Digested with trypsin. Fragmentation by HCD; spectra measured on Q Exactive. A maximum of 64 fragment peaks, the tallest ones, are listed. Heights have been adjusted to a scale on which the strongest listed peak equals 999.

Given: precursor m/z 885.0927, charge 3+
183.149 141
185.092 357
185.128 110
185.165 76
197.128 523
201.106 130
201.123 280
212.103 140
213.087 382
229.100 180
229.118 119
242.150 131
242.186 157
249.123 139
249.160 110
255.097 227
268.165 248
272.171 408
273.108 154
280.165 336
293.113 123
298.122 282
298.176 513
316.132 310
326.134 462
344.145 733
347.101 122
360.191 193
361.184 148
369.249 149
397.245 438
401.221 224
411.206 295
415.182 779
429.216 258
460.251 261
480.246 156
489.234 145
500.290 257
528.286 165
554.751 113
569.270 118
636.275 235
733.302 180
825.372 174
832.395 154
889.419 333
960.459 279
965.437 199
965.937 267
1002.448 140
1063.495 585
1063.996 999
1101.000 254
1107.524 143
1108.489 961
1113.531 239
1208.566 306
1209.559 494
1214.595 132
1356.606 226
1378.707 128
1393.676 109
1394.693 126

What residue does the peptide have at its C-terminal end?
Residue: arginine (R).

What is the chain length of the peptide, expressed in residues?
The peptide is 25 residues long.

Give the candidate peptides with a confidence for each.
* MPSIVPVYEEDGKTFAGPVGSMADR (0.99)

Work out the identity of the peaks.
- 201.106: a2
- 229.100: b2
- 280.165: internal-PSI-H2O
- 298.122: b3-H2O
- 298.176: internal-PSI
- 316.132: b3
- 360.191: internal-PVY
- 361.184: y3
- 397.245: internal-PSIV
- 401.221: a4
- 411.206: b4-H2O
- 429.216: b4
- 489.234: internal-PVYE
- 500.290: a5
- 528.286: b5
- 636.275: y6
- 733.302: internal-PVYEED
- 832.395: y8
- 889.419: y9
- 960.459: y10
- 965.437: y18++
- 965.937: y18++ isotope
- 1063.495: y20++
- 1063.996: y20++ isotope
- 1107.524: y11
- 1208.566: y12
- 1393.676: y14

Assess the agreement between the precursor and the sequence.
Theoretical m/z = 885.0927, thus error = 0.0 ppm.